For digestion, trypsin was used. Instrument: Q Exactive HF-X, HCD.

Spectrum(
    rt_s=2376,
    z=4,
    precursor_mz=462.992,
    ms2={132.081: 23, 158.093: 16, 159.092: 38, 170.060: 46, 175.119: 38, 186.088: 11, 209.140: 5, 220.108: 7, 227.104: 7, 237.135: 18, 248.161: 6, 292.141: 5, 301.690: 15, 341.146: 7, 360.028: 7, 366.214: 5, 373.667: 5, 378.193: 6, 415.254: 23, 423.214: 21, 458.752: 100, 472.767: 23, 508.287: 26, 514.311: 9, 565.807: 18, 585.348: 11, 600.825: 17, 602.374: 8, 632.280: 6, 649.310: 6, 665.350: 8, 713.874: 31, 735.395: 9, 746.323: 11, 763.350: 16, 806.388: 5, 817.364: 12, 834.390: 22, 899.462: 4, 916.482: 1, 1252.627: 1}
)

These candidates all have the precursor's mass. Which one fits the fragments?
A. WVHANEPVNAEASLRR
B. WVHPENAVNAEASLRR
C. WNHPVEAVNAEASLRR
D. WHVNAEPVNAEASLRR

B
The matched b and y ions number 10 for A, 13 for B, 9 for C and 10 for D.

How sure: very strong
Assigned peaks:
175.119  y1
602.374  y5
301.690  y5^2
366.214  y6^2
458.752  y8^2
508.287  y9^2
600.825  y11^2
665.350  y12^2
713.874  y13^2
423.214  b3
649.310  b5
763.350  b6
834.390  b7
158.093  y1-17
514.311  y4-17
585.348  y5-17
899.462  y8-17
746.323  b6-17
373.667  b6-17^2
817.364  b7-17
186.088  internal-NA
209.140  internal-VH-28
227.104  internal-PE
237.135  internal-VH
341.146  internal-PEN
159.092  W immonium